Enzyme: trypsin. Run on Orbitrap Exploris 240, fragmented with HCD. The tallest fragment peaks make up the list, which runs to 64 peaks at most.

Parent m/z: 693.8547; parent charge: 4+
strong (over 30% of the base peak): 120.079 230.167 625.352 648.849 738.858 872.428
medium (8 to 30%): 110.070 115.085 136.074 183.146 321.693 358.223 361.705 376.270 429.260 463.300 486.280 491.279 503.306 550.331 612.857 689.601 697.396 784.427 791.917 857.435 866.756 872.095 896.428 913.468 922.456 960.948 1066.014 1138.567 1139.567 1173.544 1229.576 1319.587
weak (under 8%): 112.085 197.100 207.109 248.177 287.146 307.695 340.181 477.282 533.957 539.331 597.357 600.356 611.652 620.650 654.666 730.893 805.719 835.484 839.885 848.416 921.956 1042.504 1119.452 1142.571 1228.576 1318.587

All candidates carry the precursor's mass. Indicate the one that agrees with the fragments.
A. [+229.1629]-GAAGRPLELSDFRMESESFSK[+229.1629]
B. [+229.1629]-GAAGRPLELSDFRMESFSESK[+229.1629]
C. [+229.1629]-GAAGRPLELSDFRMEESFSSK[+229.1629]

Option: C; peptide: [+229.1629]-GAAGRPLELSDFRMEESFSSK[+229.1629].

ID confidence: very strong
Peaks accounted for:
| m/z | ion |
|---|---|
| 112.085 | immonium R-NH3 |
| 120.079 | immonium F |
| 230.167 | tag ion |
| 321.693 | b5++ |
| 340.181 | internal PLE |
| 358.223 | b2 |
| 361.705 | b6-NH3++ |
| 376.270 | y1 |
| 429.260 | b3 |
| 463.300 | y2 |
| 486.280 | b4 |
| 491.279 | b8++ |
| 533.957 | b13+++ |
| 550.331 | y3 |
| 620.650 | b15+++ |
| 625.352 | b5-NH3 |
| 648.849 | b11++ |
| 689.601 | parent-NH3++++ |
| 697.396 | y4 |
| 738.858 | y10++ |
| 784.427 | y5 |
| 791.917 | b13-NH3++ |
| 835.484 | b7-NH3 |
| 839.885 | y12++ |
| 857.435 | b14-NH3++ |
| 896.428 | y13++ |
| 913.468 | y6 |
| 921.956 | b15-NH3++ |
| 922.456 | b15-NH3++ isotope |
| 960.948 | y14++ |
| 1042.504 | y7 |
| 1066.014 | y16++ |
| 1173.544 | y8 |